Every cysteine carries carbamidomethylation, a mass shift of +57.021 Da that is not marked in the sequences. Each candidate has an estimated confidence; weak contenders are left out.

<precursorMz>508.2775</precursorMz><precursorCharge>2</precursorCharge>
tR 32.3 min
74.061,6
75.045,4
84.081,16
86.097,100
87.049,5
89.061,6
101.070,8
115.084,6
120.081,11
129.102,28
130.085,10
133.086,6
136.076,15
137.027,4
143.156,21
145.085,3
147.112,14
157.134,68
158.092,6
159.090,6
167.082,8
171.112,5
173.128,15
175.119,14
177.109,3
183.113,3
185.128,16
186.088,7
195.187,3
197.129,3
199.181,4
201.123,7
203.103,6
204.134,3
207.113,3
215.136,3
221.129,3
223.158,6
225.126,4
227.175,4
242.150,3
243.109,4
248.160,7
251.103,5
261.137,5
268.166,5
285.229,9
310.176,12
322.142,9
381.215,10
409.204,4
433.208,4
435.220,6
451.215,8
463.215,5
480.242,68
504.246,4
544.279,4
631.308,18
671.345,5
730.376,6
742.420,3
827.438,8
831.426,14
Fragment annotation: imm T 74.061, imm K-NH3 84.081, imm L/I 86.097, y1-H2O 129.102, y1-NH3 130.085, imm Y 136.076, y1 147.112, a2 157.134, int(TV-CO) 173.128, int(TV-H2O) 183.113, b2 185.128, int(TV) 201.123, int(SY) 251.103, b3-H2O 268.166, y2 310.176, int(SYA) 322.142, y3 381.215, y4 544.279, y5 631.308, y6 730.376, y7 831.426
Peptide: AITVSYAYK (99%)
Modifications: none
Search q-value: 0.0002
Source protein: Splicing factor 3B subunit 4 (LOC112290061, A0A2K1JQP1)
Position in protein: 260-268
Neutral mass: 1014.540 Da
Stretches of unproven order: A1-I2

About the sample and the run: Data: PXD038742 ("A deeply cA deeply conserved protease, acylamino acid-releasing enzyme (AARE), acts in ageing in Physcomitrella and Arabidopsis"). The sample: organism: Physcomitrella patens. Digest: trypsin. The measurements were made on Q Exactive.